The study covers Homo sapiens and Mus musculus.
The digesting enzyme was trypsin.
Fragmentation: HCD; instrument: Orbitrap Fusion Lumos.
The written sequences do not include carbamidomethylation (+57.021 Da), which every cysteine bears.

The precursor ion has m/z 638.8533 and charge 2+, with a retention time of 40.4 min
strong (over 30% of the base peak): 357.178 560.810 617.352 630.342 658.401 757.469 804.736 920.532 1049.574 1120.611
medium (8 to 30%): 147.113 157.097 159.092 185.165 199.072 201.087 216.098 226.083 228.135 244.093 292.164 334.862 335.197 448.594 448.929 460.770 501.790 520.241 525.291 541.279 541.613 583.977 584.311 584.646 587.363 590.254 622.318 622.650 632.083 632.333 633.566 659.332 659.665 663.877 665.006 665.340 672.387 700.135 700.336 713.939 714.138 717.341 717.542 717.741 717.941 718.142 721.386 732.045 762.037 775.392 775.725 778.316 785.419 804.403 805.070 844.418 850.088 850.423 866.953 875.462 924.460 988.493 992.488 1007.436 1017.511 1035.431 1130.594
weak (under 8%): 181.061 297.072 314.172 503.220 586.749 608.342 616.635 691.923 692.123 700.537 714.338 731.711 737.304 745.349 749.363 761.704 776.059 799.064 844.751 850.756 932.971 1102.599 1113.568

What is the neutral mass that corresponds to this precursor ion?
M = (m/z − 1.00728) × 2 = 1275.692 Da.

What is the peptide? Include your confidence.
(+43.01)-LAEYVARNGLK (prob. 85%)

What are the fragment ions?
m/z 147.113: y1
m/z 587.363: y5
m/z 658.401: y6
m/z 757.469: y7
m/z 920.532: y8
m/z 460.770: y8^2
m/z 1049.574: y9
m/z 525.291: y9^2
m/z 1120.611: y10
m/z 560.810: y10^2
m/z 157.097: b1
m/z 228.135: b2
m/z 357.178: b3
m/z 520.241: b4
m/z 1017.511: b9
m/z 1130.594: b10
m/z 1102.599: y10-H2O
m/z 1113.568: b10-NH3
m/z 630.342: prec-NH3^2

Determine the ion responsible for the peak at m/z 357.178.
Peak m/z 357.178 -> b3: the first 3 residues (LAE), charge 1+.

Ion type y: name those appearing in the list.
y1, y5, y6, y7, y8, y9 and y10.